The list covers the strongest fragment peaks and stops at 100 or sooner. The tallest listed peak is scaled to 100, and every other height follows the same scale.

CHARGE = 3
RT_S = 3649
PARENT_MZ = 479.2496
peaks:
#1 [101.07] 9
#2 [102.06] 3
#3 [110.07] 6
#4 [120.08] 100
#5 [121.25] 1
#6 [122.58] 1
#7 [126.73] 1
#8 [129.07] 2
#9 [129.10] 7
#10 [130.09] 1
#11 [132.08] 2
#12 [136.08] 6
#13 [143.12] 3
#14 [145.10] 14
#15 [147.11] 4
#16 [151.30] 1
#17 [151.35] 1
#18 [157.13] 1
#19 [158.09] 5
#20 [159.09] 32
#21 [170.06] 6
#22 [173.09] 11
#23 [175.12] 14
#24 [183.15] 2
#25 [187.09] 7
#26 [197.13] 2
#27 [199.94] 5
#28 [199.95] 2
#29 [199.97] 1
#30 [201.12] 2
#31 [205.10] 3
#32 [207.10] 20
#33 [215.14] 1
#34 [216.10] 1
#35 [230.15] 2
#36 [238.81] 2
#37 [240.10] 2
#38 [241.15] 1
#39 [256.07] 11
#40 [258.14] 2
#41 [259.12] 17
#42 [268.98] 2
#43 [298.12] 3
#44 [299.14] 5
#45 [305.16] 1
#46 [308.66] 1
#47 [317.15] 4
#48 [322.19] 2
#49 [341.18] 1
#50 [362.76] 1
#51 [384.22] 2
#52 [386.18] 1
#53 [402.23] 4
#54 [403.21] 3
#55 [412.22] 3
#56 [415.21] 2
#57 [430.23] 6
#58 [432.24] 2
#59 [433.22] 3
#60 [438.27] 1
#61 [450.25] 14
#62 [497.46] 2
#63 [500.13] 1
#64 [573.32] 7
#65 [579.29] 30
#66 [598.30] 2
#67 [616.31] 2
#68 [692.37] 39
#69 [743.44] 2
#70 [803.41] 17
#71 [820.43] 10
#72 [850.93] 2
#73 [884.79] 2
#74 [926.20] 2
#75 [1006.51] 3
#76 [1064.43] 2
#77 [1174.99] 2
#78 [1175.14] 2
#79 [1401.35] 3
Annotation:
- 101.07: imm. Q
- 102.06: imm. E
- 120.08: imm. F
- 145.10: a2+
- 158.09: y1-NH3+
- 159.09: imm. W
- 173.09: b2+
- 175.12: y1+
- 216.10: internal-ASG
- 258.14: internal-SGI
- 299.14: b4-H2O+
- 305.16: y2-NH3+
- 317.15: b4+
- 322.19: y2+
- 402.23: a5+
- 412.22: b5-H2O+
- 430.23: b5+
- 433.22: y3-NH3+
- 450.25: y3+
- 579.29: y4+
- 598.30: b6-H2O+
- 616.31: b6+
- 692.37: y5+
- 803.41: y6-NH3+
- 820.43: y6+
- 1006.51: y7+
Peptide call: TASGIWQLEQFR, confident, 99%
Calculated monoisotopic mass: 1434.7256 Da | Precursor mass error: +1.0 ppm | Intensity explained: 66% | Precursor neutral mass: 1434.727 Da

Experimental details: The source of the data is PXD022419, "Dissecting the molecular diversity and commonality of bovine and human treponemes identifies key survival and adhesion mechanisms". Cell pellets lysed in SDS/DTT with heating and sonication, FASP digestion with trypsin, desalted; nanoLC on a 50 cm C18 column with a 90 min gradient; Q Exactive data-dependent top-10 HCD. The peptides result from digestion with trypsin. Instrument for these spectra: Q Exactive.